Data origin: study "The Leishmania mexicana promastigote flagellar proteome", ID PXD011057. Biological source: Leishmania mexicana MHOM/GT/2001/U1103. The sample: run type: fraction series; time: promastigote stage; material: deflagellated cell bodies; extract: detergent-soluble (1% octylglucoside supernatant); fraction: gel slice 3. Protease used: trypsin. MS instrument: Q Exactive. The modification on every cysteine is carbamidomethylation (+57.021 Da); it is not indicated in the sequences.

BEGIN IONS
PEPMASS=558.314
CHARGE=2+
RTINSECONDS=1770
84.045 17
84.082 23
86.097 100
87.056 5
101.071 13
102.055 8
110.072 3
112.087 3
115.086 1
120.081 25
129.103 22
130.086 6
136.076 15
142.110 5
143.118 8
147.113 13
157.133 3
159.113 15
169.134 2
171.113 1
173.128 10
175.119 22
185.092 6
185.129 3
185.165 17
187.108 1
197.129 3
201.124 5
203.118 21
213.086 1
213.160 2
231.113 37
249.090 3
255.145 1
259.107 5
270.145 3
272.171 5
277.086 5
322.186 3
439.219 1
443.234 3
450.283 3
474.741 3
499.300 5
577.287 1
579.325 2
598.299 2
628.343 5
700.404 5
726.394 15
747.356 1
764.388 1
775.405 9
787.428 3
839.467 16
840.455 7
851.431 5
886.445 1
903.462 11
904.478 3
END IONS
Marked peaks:
- y1 +R, 175.119
- y2 +P, 272.171
- y4 +VQ, 499.300
- y5 +E, 628.343
- y6 +F, 775.405
- y7 +Q, 903.462
- b2 +IV, 213.160
- y2-17, 255.145
- y7-17, 886.445
- y7-18^2, 443.234
- a2, 185.165
- Imm-E-18, 84.045
- Imm-L/I, 86.097
- Imm-Q, 101.071
- Imm-E, 102.055
- Imm-R-17, 112.087
- Imm-F, 120.081
Leading candidate: IVQFEVQPR (almost certain)
Calculated monoisotopic mass: 1114.6135 Da
Share of listed intensity explained: 45%
Bond coverage: 6 of 8
Source protein: Transmembrane 9 superfamily member (LMXM_29_0360, E9B0G0)
Residues the ladder does not order: I1-V2, V6-Q7